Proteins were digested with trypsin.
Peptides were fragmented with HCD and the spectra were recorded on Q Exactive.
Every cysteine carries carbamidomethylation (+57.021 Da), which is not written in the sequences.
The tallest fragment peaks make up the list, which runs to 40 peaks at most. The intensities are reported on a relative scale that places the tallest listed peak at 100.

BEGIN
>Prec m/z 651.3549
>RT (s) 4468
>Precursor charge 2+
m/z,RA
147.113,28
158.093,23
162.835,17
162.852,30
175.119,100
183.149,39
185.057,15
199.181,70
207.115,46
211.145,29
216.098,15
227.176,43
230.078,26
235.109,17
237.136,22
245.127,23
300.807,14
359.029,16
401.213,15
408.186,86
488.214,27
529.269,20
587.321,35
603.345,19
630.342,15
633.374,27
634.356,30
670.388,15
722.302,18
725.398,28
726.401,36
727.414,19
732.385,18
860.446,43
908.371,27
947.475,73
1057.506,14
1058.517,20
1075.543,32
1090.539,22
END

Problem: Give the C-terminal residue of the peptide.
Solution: That is arginine (R).

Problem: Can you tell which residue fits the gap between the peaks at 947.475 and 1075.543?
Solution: It works out to 128.068, which fits glutamine (Q) (residue mass 128.059).

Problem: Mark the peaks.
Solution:
  175.119 y(1) +R
  603.345 y(5)
  732.385 y(6) +E
  860.446 y(8) +GA
  947.475 y(9) +S
  1075.543 y(10) +Q
  227.176 b(2) +LL
  158.093 y(1)-17
  1058.517 y(10)-17
  529.269 y(10)-18^2+
  199.181 a(2)
  216.098 int. SGA

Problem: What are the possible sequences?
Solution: LLQSGAELSVER
Certainty: firm, 99%
Close rivals: none found

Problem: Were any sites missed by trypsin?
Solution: No site was missed.

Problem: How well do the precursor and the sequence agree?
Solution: Using the theoretical m/z of 651.3566, one obtains an error of -2.6 ppm.

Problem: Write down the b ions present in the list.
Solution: b2.